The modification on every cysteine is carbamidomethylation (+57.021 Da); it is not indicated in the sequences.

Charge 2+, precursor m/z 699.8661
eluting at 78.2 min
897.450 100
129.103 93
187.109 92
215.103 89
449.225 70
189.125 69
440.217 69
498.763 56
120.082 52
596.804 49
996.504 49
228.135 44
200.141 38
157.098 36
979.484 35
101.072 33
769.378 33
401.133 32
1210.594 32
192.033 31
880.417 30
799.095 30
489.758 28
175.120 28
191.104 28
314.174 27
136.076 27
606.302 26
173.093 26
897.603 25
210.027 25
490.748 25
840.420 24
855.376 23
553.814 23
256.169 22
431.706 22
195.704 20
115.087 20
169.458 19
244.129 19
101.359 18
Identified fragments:
- 101.072: a1
- 129.103: internal-GV-CO
- 157.098: internal-GV
- 187.109: internal-VD-CO
- 189.125: y2
- 200.141: a2
- 215.103: internal-VD
- 228.135: b2
- 440.217: b9-H2O 2+
- 449.225: b9 2+
- 489.758: b10-H2O 2+
- 498.763: b10 2+
- 596.804: b12-H2O 2+
- 769.378: b7
- 840.420: b8
- 880.417: b9-NH3
- 897.450: b9
- 979.484: b10-NH3
- 996.504: b10
- 1210.594: b12
Top candidate: QVKPSDNAGVVDVA
Reliability: favoured
Lower-ranked matches: nothing close
Precursor neutral mass: 1397.718 Da

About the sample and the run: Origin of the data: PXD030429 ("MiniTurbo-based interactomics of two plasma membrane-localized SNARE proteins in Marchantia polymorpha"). The material is from Marchantia polymorpha. Proteins were digested with trypsin. Acquisition: HCD on Q Exactive.